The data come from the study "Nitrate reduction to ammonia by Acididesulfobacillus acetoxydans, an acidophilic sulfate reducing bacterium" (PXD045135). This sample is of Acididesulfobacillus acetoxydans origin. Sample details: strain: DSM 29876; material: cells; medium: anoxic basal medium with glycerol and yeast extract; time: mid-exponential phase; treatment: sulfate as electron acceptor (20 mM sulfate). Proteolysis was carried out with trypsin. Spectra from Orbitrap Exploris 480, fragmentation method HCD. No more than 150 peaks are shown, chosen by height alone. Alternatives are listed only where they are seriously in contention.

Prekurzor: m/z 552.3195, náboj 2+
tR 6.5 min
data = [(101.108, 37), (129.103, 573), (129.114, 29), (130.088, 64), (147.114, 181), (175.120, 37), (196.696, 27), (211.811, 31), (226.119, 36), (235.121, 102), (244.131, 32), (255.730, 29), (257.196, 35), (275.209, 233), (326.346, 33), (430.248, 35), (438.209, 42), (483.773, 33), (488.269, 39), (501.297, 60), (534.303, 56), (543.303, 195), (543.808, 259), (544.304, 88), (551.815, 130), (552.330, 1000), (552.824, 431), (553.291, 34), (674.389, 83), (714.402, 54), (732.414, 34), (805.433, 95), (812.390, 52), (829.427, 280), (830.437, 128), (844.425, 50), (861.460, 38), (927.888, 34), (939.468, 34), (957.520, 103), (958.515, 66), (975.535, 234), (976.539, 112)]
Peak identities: y1 at 147.114 | y2 at 275.209 | y6 at 674.389 | y7 at 805.433 | y9 at 975.535 | y9^2 at 488.269 | b4 at 430.248 | b7 at 714.402 | b8 at 829.427 | b9 at 957.520 | y1-18 at 129.103 | y1-17 at 130.088 | y2-18 at 257.196 | b8-17 at 812.390 | a1 at 101.108 | prec-18^2 at 543.303 | prec-17^2 at 543.808 | internal DK at 244.131 | b8 13C at 830.437 | y9 13C at 976.539
Best match: KGLMANVDKK (99%)
PTMs: none; Monoisotopic mass: 1102.6169 Da; Precursor mass error: +6.9 ppm; Bonds covered: 6 of 9; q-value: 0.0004; Organism: Acididesulfobacillus acetoxydans